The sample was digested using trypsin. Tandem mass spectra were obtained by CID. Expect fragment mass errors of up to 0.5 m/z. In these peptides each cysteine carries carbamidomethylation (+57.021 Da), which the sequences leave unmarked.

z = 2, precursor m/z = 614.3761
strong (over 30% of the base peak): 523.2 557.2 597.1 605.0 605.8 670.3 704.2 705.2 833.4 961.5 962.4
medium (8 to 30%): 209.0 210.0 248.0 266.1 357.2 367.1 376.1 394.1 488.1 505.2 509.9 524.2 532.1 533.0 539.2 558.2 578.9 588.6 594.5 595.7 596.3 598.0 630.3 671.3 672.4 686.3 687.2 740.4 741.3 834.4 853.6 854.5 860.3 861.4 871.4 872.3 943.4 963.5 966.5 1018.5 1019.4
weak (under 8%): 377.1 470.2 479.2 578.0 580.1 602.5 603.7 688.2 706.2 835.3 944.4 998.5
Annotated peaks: 853.6 = y8 | 966.5 = y9 +L | 557.2 = y10 2+ +F | 488.1 = b4 | 871.4 = b8 | 854.5 = b8-NH3 | 357.2 = y3 or b3-H2O | 740.4 = y7 or b7-H2O | 605.0 = prec-H2O 2+ | 872.3 = b8 iso1
Call: NFLLGNVIPLK - fair